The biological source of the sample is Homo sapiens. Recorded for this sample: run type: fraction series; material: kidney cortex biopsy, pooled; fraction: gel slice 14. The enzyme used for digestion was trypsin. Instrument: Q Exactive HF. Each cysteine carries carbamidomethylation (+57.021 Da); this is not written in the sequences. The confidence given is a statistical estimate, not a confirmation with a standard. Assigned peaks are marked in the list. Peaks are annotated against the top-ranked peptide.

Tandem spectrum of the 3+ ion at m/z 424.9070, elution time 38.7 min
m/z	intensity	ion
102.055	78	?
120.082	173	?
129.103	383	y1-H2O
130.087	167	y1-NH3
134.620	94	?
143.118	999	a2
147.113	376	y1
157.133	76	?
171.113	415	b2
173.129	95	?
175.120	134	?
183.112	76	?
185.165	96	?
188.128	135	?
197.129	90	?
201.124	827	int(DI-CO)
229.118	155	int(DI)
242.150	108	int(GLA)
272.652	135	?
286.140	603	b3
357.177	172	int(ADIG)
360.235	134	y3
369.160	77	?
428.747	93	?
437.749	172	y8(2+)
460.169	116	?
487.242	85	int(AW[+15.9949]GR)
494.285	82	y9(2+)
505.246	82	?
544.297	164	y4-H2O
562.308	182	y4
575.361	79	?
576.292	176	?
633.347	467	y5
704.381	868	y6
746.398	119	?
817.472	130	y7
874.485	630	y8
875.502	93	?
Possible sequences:
1. VADIGLAAW[+15.9949]GRK	high
Chemical formula: C57H93N17O16; Matched intensity: 78%; Cleavages seen: 9 of 11; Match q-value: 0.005; Source protein: Adenosylhomocysteinase (AHCY, P23526); Species: Homo sapiens; Precursor neutral mass: 1271.699 Da; Residues the ladder does not order: V1-A2, G10-R11